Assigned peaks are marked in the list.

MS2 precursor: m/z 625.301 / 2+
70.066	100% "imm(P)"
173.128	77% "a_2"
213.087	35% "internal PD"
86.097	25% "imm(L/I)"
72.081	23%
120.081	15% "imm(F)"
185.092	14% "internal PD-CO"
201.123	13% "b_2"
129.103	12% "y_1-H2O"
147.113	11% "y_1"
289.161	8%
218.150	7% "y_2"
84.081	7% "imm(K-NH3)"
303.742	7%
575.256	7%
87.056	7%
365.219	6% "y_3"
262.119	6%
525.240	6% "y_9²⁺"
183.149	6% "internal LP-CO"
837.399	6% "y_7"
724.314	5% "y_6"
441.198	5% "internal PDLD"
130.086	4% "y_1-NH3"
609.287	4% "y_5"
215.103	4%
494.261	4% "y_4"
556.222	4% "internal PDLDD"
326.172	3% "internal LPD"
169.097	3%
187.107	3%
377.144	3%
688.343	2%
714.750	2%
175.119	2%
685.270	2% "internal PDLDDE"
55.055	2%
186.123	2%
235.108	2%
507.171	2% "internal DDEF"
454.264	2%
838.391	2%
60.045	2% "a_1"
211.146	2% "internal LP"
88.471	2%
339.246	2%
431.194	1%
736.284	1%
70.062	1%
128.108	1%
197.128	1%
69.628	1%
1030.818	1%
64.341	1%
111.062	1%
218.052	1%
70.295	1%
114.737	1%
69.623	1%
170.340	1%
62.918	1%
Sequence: SLPDLDDEFAK
Chance of being right: 99%
Mods: none
Monoisotopic mass: 1248.5874 Da
Source protein: Trigger factor (tig, A0A3F3GZ32)
Residues: 247-257
Neutral mass: 1248.587 Da
Stretches of unproven order: S1-L2, P3-D4

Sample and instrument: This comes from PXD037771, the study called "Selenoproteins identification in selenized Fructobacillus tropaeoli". The sample derives from Fructobacillus tropaeoli. The sample: strain: CRL 2034; material: cell-free extract; medium: MRSf; time: 24 h growth; extract: size-exclusion chromatography selenium peak fraction, trypsin digest. The peptides result from digestion with trypsin. Mass spectrometer: Q Exactive HF. Fragmentation method: HCD.